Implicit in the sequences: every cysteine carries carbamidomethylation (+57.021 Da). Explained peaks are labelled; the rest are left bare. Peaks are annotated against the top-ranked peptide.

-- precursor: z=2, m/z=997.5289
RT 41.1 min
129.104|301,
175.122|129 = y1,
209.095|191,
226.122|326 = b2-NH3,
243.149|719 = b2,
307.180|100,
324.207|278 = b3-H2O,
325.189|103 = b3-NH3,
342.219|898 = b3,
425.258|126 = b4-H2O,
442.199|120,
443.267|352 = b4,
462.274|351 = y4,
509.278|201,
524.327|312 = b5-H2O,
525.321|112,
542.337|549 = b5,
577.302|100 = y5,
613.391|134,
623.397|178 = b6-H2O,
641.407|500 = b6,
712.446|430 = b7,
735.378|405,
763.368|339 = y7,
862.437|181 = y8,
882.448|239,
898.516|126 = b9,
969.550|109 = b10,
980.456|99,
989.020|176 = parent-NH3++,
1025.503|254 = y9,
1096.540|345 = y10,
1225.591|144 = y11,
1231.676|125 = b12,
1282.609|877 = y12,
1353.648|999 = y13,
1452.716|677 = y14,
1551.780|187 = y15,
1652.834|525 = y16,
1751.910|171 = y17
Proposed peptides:
1) NKVTVVAGEAYVGEDSSIR - almost certain
Elemental formula: C85H140N24O31
Monoisotopic mass: 1993.0116 Da
Precursor mass error: +15.8 ppm
Bonds covered: 14 of 18
From protein: Dihydrolipoyl dehydrogenase (lpdA, A0A1D2LH46)
Residues: 110-128
Taxon: Brochothrix thermosphacta
Measured neutral mass: 1993.043 Da
Residues whose order the peaks leave open: N1-K2, G13-E14, S16-I18

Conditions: Sample details: material: bacterial cells; medium: meat simulation medium; time: exponential growth phase. Protease used: trypsin. Recorded with HCD fragmentation (instrument: Q Exactive HF-X).